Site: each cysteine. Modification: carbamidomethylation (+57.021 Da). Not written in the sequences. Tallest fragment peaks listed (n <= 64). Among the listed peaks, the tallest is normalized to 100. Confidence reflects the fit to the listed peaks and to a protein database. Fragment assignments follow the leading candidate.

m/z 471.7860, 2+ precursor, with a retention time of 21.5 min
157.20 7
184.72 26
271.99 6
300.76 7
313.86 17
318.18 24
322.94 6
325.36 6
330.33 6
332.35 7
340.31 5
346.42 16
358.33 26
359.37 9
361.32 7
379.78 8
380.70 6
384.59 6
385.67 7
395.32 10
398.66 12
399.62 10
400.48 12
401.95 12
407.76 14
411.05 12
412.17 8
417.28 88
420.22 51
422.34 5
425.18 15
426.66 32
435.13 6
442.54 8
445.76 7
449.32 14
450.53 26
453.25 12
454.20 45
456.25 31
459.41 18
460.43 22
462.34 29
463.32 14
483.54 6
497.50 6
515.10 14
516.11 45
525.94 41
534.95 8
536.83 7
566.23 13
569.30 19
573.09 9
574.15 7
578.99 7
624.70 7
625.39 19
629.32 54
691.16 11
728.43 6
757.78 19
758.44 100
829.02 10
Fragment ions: y(3) 318.18, y(4) 417.28, y(5) 516.11, y(6) 629.32, y(7) 758.44, y(7)(2+) 379.78, b(3) 313.86, b(6) 625.39, a(2) 157.20
What it could be:
  LAELVVNGK, probability 99%
Theoretical neutral mass: 941.5546 Da
Precursor mass error: +3.0 ppm
Explained intensity: 32%
Cleavages seen: 5 of 8
From protein: UPF0251 protein C8U37_10850 (C8U37_10850, A0A2T5IL03)
Location: 77-85
Protein's organism: Trichococcus patagoniensis
Measured neutral mass: 941.557 Da
Order taken from the database: L1-A2, N7-K9

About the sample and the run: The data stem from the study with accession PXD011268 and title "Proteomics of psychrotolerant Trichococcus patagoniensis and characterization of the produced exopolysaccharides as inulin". The sample is from Trichococcus patagoniensis. Recorded for this sample: strain: DSM 18806T; material: cells; treatment: growth at 0 °C; extract: French press lysate, in-gel tryptic digest; fraction: gel slice d. The digest was prepared with trypsin. The instrument in this experiment was LTQ Orbitrap; ions were fragmented by CID. Fragments were measured at unit resolution, so match them within 0.5 m/z.